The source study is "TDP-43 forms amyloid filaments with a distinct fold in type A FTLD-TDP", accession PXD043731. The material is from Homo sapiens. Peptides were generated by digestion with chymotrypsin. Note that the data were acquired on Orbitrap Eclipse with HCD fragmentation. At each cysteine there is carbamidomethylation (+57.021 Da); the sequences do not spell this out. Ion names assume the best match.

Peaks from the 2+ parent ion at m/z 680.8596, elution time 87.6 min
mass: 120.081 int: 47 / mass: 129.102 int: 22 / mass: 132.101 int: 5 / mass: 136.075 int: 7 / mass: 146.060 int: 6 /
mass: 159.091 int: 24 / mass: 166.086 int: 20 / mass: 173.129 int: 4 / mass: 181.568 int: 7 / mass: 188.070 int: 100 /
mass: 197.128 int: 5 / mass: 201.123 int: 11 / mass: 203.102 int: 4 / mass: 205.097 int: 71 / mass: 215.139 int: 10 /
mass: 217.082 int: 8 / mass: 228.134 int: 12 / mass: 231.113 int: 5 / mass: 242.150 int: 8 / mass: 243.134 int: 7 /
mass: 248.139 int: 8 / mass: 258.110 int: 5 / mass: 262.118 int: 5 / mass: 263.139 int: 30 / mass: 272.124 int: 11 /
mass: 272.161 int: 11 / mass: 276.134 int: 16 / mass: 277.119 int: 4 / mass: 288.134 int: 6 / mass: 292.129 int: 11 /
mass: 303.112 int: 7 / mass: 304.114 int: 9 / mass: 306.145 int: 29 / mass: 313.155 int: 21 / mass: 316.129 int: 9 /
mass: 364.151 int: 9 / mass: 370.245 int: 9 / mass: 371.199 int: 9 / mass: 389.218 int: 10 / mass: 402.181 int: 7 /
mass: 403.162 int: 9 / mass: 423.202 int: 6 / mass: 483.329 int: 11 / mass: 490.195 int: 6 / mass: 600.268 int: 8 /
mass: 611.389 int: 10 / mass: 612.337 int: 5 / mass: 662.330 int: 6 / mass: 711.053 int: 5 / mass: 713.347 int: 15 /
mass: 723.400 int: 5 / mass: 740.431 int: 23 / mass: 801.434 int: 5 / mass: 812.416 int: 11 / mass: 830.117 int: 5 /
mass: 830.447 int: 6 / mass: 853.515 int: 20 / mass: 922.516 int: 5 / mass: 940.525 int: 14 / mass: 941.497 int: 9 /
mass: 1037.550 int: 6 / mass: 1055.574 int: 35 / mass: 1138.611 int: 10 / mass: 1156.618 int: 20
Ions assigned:
  205.097 y1 +W
  306.145 y2 +T
  370.245 b3 +KLQ
  483.329 b4 +L
  611.389 b5 +Q
  740.431 b6 +E
  853.515 b7 +L
  1055.574 b9 +SD
  1156.618 b10 +T
  288.134 y2-H2O
  403.162 y3-H2O
  490.195 y4-H2O
  723.400 b6-NH3
  1138.611 b10-H2O
  304.114 SDT internal
  159.091 imm W
Sequence: KLQLQELSDTW, probability 99%
Formula: C61H97N15O20; Calculated mass: 1359.7034 Da; Matched intensity: 35%; Protein match: EVI5-like protein (EVI5L, Q96CN4); Protein positions: 526-536